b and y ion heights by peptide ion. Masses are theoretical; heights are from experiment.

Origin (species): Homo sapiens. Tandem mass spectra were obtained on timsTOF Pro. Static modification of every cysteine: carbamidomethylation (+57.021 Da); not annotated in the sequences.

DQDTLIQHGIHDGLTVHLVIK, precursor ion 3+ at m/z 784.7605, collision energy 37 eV
244.093|385[b2] 260.197|119[y2] 359.120|393[b3] 460.167|332[b4] 472.349|516[y4] 573.251|258[b5] 609.408|192[y5] 616.362|999[y11++] 629.812|483[b11++] 686.336|250[b6]
687.326|111[b12++] 708.477|213[y6] 769.944|401[y14++] 772.379|622[b14++] 822.902|188[b15++] 890.515|418[y16++] 940.966|385[b17++] 947.057|422[y17++] 979.630|164[y9] 997.581|344[y18++]
1055.094|954[y19++] 1121.559|90[b10] 1231.716|266[y11]

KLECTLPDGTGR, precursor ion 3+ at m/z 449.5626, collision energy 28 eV
232.140|595[y2] 301.648|500[y6++] 371.229|276[b3] 390.210|670[y4] 505.237|372[y5] 531.260|292[b4] 602.289|999[y6] 632.307|446[b5] 715.373|606[y7] 745.391|260[b6]

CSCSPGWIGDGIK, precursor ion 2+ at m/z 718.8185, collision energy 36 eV
248.070|576[b2] 408.101|279[b3] 489.267|90[y5] 495.133|999[b4] 602.351|356[y6] 788.430|382[y7] 835.286|364[b7] 845.452|297[y8] 942.504|504[y9] 948.370|40[b8]
1029.536|95[y10] 1189.567|162[y11]

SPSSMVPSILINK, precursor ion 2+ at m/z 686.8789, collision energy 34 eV
261.156|235[y2] 272.124|232[b3] 374.240|282[y3] 487.324|183[y4] 490.197|186[b5] 589.265|505[b6] 600.408|221[y5] 687.440|259[y6] 773.350|99[b8] 784.493|999[y7]
883.561|261[y8] 886.434|305[b9] 999.518|148[b10] 1014.602|186[y9] 1101.634|279[y10] 1112.602|125[b11] 1188.666|122[y11] 1226.645|171[b12]

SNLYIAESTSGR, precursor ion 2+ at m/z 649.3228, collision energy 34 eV
315.166|286[b3] 319.172|249[y3] 478.230|410[b4] 507.252|188[y5] 591.314|266[b5] 636.295|451[y6] 707.332|999[y7] 820.416|659[y8] 983.479|350[y9] 1096.563|195[y10]

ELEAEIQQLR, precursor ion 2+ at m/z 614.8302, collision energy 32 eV
372.177|479[b3] 416.262|485[y3] 544.320|865[y4] 572.256|421[b5] 657.404|999[y5] 786.447|538[y6] 813.399|508[b7] 857.484|654[y7] 986.527|940[y8]

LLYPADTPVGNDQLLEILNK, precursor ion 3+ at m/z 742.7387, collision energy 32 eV
374.240|579[y3] 390.239|999[b3] 487.292|407[b4] 487.324|586[y4] 616.366|668[y5] 673.356|510[b6] 726.906|338[y13++] 729.451|599[y6] 774.403|227[b7] 842.535|668[y7]
918.989|648[y17++] 970.524|400[b9] 970.593|772[y8] 1000.520|572[y18++] 1085.620|648[y9] 1141.589|324[b11] 1199.663|165[y10] 1256.684|296[y11]

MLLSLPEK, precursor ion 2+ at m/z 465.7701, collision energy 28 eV
245.132|581[b2] 373.208|999[y3] 486.292|386[y4] 573.324|418[y5] 686.408|777[y6] 799.492|500[y7]

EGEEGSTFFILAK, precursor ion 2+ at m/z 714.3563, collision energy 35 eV
316.114|902[b3] 331.234|822[y3] 444.318|442[y4] 591.386|637[y5] 738.455|769[y6] 837.326|495[b8] 839.503|681[y7] 926.535|999[y8] 983.556|469[y9] 1112.599|866[y10]
1241.641|619[y11] 1281.600|787[b12]

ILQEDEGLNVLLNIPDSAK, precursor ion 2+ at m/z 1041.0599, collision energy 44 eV
355.234|713[b3] 420.209|627[y4] 484.277|310[b4] 517.262|999[y5] 630.346|418[y6] 728.346|681[b6] 744.389|542[y7] 857.473|651[y8] 898.452|488[b8] 970.557|798[y9]
1012.495|325[b9] 1111.563|85[b10] 1183.668|410[y11] 1224.647|596[b11] 1337.731|488[b12] 1353.774|681[y13]

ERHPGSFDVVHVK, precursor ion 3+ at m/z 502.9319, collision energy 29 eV
246.181|170[y2] 286.151|746[b2] 289.146|280[b5++] 291.192|190[y5++] 332.662|246[b6++] 383.240|999[y3] 406.196|295[b7++] 422.240|270[y7++] 423.210|539[b3] 463.709|149[b8++]
465.756|261[y8++] 482.309|271[y4] 513.244|236[b9++] 520.263|100[b4] 542.793|227[y10++] 562.778|188[b10++] 577.284|137[b5] 581.377|380[y5] 631.307|183[b11++] 664.316|288[b6]
696.404|543[y6] 811.385|75[b7] 843.472|399[y7] 926.411|421[b8] 930.504|232[y8] 987.526|234[y9] 1025.480|277[b9] 1084.579|107[y10] 1124.548|76[b10]

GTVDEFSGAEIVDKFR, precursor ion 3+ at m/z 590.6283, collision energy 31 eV
322.187|479[y2] 373.172|416[b4] 450.282|156[y3] 489.274|260[y8++] 517.785|751[y9++] 561.301|676[y10++] 565.309|624[y4] 634.835|999[y11++] 664.378|479[y5] 699.357|600[y12++]
756.870|537[y13++] 777.462|514[y6] 806.404|664[y14++] 906.504|329[y7] 977.541|635[y8] 1034.563|808[y9] 1121.595|335[y10] 1268.663|52[y11]

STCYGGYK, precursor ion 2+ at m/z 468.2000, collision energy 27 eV
349.118|457[b3] 367.198|311[y3] 424.219|729[y4] 587.282|695[y5] 747.313|999[y6] 848.361|273[y7]

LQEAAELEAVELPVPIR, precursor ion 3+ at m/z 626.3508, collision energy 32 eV
291.192|999[y5++] 385.256|318[y3] 484.324|339[y4] 581.377|970[y5] 642.309|404[b6] 694.461|387[y6] 755.393|41[b7] 823.504|546[y7] 884.436|424[b8] 922.572|45[y8]
955.473|424[b9] 993.609|245[y9] 1054.542|167[b10] 1296.668|159[b12] 1435.816|236[y13]